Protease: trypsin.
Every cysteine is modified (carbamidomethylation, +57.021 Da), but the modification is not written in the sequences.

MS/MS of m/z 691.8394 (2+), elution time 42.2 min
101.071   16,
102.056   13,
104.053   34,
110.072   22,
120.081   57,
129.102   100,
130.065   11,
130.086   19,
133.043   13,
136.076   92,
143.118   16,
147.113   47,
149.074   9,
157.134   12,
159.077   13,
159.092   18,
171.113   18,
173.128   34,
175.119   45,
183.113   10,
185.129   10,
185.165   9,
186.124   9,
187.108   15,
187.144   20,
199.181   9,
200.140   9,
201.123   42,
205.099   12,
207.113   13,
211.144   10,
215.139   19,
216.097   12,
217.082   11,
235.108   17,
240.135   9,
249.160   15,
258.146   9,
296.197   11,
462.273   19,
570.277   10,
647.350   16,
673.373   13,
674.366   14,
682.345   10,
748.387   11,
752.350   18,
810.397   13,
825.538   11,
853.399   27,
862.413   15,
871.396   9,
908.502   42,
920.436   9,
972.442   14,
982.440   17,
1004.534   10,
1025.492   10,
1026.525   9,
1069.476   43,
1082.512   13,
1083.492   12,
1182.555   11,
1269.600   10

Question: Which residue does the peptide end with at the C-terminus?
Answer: Arginine, i.e. R.

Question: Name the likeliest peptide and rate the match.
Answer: ISISETGNQMFR
Match confidence: very high

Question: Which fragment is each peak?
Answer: {"immonium Q": 101.071, "immonium E": 102.056, "immonium M": 104.053, "immonium F": 120.081, "a2": 173.128, "y1": 175.119, "b2-H2O": 183.113, "b2": 201.123, "b3-H2O": 296.197, "y6": 752.350, "y7": 853.399, "y8": 982.440, "y9": 1069.476, "y10": 1182.555, "y11": 1269.600}

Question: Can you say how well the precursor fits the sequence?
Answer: The error is -1.3 ppm, given a calculated m/z of 691.8403.

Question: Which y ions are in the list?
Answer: y1, y6, y7, y8, y9, y10 and y11.